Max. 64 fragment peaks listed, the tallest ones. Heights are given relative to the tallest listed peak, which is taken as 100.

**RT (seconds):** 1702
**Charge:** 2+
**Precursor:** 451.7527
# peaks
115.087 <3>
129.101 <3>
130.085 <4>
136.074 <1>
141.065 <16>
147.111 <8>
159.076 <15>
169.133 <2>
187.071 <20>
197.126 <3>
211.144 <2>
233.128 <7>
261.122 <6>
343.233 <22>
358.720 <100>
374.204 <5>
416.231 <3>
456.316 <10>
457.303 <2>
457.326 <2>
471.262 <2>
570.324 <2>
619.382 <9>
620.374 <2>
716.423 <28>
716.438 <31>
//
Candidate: ADPYLPVK - 99%
Modifications: none
Chemical formula: C43H67N9O12
Calculated monoisotopic mass: 901.4909 Da
Mass error: -0.1 ppm
Share of listed intensity explained: 83%
Bonds covered: 6 of 7
Measured neutral mass: 901.491 Da
Peptide ends: one end was not made by the enzyme
Order not fixed by the main ion series: P6-V7
Peak assignments: 129.101 is y1-H2O, 130.085 is y1-NH3, 136.074 is imm. Y, 147.111 is y1, 159.076 is a2, 169.133 is int(PV-CO), 187.071 is b2, 197.126 is int(PV), 211.144 is int(LP), 233.128 is int(PY-CO), 261.122 is int(PY), 343.233 is y3, 358.720 is y6++, 374.204 is int(PYL), 416.231 is y7++, 456.316 is y4, 457.326 is y4 M+1, 471.262 is int(PYLP), 570.324 is int(PYLPV), 619.382 is y5, 716.438 is y6

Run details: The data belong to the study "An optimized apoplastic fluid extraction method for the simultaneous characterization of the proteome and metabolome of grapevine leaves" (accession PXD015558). Sample: Vitis vinifera. Conditions of this sample: material: leaf apoplastic fluid; extract: apoplastic proteins, methanol/ammonium acetate precipitated, in-gel trypsin digest. Proteolysis was carried out with trypsin. What were the spectra measured on? TripleTOF 6600.